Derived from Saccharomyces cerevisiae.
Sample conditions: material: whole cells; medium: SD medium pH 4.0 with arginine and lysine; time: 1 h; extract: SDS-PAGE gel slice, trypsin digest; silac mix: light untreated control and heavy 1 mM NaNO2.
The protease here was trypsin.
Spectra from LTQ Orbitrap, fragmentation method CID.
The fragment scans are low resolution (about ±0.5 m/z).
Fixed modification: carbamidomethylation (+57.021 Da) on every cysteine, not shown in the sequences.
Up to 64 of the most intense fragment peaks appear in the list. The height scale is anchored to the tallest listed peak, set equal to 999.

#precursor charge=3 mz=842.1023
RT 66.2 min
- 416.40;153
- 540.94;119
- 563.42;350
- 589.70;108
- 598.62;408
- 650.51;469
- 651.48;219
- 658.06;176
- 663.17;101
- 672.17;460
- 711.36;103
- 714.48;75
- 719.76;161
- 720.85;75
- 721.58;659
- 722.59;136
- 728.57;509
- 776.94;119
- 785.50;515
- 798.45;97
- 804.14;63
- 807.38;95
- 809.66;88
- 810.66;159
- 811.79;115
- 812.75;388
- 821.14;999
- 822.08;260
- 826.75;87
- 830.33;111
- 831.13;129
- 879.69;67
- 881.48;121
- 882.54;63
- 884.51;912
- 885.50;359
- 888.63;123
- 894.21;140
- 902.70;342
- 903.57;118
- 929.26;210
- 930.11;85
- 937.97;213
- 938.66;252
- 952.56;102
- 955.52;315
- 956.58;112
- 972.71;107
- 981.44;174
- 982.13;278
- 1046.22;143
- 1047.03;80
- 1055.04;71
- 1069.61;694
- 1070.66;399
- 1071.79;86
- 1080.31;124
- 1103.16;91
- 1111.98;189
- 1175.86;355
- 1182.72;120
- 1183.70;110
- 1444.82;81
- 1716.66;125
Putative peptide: PGVSVRDVAAQDFINAYASFLQR (99%)
Mods: none; Precursor error: -0.8 ppm; Cleavages seen: 16 of 22; Protein: Small ribosomal subunit protein eS19A (RPS19A, P07280); Position in protein: 2-24; Taxon: Saccharomyces cerevisiae; Neutral mass: 2523.285 Da; Order not fixed by the main ion series: P1-D7
Peak annotations: 416.40 = y3 +LQR, 563.42 = y4 +F, 650.51 = y5 +S, 721.58 = y6 +A, 884.51 = y7 +Y, 955.52 = y8 +A, 1069.61 = y9 +N, 1182.72 = y10 +I, 1444.82 = y12 +DF, 711.36 = b7, 810.66 = b8 +V, 881.48 = b9 +A, 952.56 = b10 +A, 540.94 = b11++ +Q, 598.62 = b12++ +D, 672.17 = b13++ +F, 728.57 = b14++ +I, 785.50 = b15++ +N, 821.14 = b16++ +A, 902.70 = b17++ +Y, 937.97 = b18++ +A, 981.44 = b19++ +S, 1055.04 = b20++ +F, 1111.98 = b21++ +L, 1175.86 = b22++ +Q, 929.26 = b18-H2O++, 972.71 = b19-H2O++, 1046.22 = b20-H2O++, 651.48 = y5 isotope, 722.59 = y6 isotope, 882.54 = b9 isotope, 885.50 = y7 isotope, 956.58 = y8 isotope, 1070.66 = y9 isotope, 1183.70 = y10 isotope